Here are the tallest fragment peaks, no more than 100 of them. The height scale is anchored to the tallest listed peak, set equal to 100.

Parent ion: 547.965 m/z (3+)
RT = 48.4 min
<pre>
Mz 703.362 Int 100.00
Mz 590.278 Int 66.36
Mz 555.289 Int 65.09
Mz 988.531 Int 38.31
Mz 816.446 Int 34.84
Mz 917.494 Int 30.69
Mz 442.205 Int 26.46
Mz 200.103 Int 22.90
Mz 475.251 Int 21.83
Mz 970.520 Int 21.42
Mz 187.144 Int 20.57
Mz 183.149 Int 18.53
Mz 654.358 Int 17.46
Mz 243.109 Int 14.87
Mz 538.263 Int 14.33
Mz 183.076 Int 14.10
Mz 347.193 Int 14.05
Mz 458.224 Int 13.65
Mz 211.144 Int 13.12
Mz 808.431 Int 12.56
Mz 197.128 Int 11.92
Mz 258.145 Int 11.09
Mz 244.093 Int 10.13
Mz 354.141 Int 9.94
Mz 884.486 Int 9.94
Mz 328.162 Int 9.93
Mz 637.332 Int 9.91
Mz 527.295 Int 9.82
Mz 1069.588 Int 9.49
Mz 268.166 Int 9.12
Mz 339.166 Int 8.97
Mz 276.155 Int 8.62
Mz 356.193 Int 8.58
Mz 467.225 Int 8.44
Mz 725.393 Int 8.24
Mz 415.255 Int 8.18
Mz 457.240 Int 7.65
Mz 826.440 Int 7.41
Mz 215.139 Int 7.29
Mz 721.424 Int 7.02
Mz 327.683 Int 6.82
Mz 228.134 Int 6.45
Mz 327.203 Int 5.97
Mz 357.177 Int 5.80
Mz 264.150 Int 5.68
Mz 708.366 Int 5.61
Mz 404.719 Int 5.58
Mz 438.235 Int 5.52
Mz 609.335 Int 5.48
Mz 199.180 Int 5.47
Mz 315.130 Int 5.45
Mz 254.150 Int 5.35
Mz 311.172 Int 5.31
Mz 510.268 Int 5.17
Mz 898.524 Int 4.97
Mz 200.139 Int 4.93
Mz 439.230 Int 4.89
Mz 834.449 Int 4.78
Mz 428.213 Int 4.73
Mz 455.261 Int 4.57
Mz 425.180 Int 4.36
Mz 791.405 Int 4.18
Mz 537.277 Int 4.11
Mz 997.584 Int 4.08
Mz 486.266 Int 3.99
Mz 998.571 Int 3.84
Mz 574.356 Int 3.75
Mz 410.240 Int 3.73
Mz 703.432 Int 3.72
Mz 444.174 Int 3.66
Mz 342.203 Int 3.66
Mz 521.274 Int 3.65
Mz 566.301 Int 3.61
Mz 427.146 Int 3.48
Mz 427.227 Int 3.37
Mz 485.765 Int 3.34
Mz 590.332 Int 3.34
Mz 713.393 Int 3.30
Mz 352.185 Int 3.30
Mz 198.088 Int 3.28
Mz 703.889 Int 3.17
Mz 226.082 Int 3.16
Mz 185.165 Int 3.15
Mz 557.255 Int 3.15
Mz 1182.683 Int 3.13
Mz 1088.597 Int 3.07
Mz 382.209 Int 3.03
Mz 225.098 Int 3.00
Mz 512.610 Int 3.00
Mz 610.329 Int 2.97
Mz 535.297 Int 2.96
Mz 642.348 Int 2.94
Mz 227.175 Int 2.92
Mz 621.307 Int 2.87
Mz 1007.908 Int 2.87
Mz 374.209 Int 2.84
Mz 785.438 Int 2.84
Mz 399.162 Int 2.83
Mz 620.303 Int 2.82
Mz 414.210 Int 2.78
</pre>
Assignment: AQQNLVATLLDQAEK
Match probability: 99%
PTMs: none
Chemical formula: C70H120N20O25
Calculated mass: 1640.8733 Da
Matched intensity: 75%
From protein: Protein translocase subunit SecA (secA, Q8KD18)
Position in protein: 307-321
Taxon: Chlorobaculum tepidum
Stretches of unproven order: A1-Q2, E14-K15
Annotated peaks: b2-17 at 183.08; TL-28 internal at 187.14; TL-18 internal at 197.13; LL-28 internal at 199.18; b2 at 200.10; NL-28 internal at 200.14; TL internal at 215.14; LL internal at 227.18; NL internal at 228.13; QN internal at 243.11; DQ internal at 244.09; y2-18 at 258.15; y2 at 276.16; DQA internal at 315.13; NLV internal at 327.20; b3 at 328.16; LLD internal at 342.20; y3 at 347.19; y6(2+) at 352.19; QNL internal at 356.19; LDQ internal at 357.18; a4 at 414.21; b4-17 at 425.18; LDQA internal at 428.21; b4 at 442.21; DQAE internal at 444.17; QNLV internal at 455.26; y4-18 at 457.24; y4-17 at 458.22; y4 at 475.25; y9-18(2+) at 485.77; y9-18(2+) iso1 at 486.27; a5 at 527.30; y10-18(2+) at 535.30; b5-18 at 537.28; b5-17 at 538.26; b5 at 555.29; y5 at 590.28; b6-17 at 637.33; b6 at 654.36; y6 at 703.36; b7-17 at 708.37; b7 at 725.39; b8-18 at 808.43; y7 at 816.45; b8 at 826.44; y8 at 917.49; y9-18 at 970.52; y9 at 988.53; y10-18 at 1069.59; y11-18 at 1182.68

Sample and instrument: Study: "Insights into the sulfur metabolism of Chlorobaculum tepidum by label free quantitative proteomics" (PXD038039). Sample origin: Chlorobaculum tepidum TLS. The proteins were cleaved with trypsin. How were the ions fragmented? By HCD.